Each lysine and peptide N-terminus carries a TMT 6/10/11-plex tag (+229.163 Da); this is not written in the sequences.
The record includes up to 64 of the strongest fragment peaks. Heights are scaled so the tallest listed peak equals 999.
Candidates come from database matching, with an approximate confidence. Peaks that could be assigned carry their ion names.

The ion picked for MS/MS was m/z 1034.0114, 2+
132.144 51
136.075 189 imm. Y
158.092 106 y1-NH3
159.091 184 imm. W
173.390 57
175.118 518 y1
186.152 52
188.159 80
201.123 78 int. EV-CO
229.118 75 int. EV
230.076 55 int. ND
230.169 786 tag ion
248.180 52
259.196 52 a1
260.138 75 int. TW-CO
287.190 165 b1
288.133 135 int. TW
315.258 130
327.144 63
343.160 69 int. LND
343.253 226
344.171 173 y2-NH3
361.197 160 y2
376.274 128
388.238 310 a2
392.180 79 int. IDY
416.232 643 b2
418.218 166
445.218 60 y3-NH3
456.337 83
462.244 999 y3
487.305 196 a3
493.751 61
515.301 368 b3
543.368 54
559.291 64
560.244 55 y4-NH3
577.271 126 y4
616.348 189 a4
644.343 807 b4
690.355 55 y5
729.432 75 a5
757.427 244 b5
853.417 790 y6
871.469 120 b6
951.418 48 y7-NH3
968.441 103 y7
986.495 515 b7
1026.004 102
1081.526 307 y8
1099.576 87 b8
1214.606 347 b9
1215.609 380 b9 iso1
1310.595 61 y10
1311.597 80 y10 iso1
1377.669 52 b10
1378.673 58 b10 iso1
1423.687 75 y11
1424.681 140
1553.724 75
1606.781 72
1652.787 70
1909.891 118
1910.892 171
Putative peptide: GEVELNDIDYLDTWR - 0.99
PTMs: only the fixed ones | Backbone bonds with an ion: 14 of 14 | Neutral mass: 2066.008 Da | Order not shown by the fragments: none

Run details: The specimen is from Drosophila melanogaster. Enzyme used for proteolysis: trypsin. MS/MS on Orbitrap Fusion, fragmentation by HCD.